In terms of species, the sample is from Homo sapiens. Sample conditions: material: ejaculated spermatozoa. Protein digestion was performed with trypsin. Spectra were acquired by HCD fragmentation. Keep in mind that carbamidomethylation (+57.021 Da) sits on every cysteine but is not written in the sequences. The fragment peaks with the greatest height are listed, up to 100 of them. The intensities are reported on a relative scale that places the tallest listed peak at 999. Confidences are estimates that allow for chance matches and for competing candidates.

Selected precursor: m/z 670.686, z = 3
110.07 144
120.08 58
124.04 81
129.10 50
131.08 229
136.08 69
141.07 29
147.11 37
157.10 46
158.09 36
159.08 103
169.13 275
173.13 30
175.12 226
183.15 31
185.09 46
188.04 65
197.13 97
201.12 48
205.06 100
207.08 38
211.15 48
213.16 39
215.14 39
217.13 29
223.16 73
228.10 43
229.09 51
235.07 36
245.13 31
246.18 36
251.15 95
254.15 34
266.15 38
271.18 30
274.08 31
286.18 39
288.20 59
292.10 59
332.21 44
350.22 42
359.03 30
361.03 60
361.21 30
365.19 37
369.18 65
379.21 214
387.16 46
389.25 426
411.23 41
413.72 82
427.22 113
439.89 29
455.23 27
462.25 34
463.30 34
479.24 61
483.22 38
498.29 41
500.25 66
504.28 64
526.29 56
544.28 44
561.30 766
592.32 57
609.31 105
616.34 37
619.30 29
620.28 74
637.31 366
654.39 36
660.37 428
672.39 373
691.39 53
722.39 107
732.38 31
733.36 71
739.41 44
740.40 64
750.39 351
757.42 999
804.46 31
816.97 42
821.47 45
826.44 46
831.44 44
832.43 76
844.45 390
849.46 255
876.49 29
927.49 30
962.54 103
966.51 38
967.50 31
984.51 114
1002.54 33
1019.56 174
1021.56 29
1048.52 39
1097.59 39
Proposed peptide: SANNLHIVLGM(ox)SPVGDTLR (99%)
Mods: oxidation on M11 | Cleavages seen: 16 of 18 | Protein: Dynein axonemal heavy chain 10 (DNAH10, Q8IVF4) | Residues: 2923-2941
Peaks accounted for: 175.12 y1 +R; 288.20 y2 +L; 389.25 y3 +T; 504.28 y4 +D; 561.30 y5 +G; 660.37 y6 +V; 757.42 y7 +P; 379.21 y7++; 844.45 y8 +S; 1048.52 y10 +GM(ox); 159.08 b2 +SA; 387.16 b4 +NN; 500.25 b5 +L; 637.31 b6 +H; 750.39 b7 +I; 849.46 b8 +V; 962.54 b9 +L; 1019.56 b10 +G; 158.09 y1-NH3; 271.18 y2-NH3; 739.41 y7-H2O; 740.40 y7-NH3; 826.44 y8-H2O; 413.72 y8-H2O++; 927.49 y9-CH4SO; 984.51 y10-CH4SO; 1097.59 y11-CH4SO; 141.07 b2-H2O; 483.22 b5-NH3; 619.30 b6-H2O; 620.28 b6-NH3; 732.38 b7-H2O; 733.36 b7-NH3; 831.44 b8-H2O; 832.43 b8-NH3; 1002.54 b10-NH3; 131.08 a2; 245.13 a3; 609.31 a6; 722.39 a7; 821.47 a8; 129.10 int. VG-CO; 157.10 int. VG; 169.13 int. PV-CO; 185.09 int. SP; 197.13 int. PV; 205.06 int. GM(ox); 207.08 int. M(ox)S-CO; 213.16 int. IV; 215.14 int. TL; 223.16 int. LH-CO; 229.09 int. NN; 235.07 int. M(ox)S; 251.15 int. LH; 254.15 int. PVG; 274.08 int. GM(ox)S-H2O; 292.10 int. GM(ox)S; 350.22 int. HIV; 365.19 int. NLH; 369.18 int. PVGD; 463.30 int. LHIV; 479.24 int. NNLH; 110.07 H immonium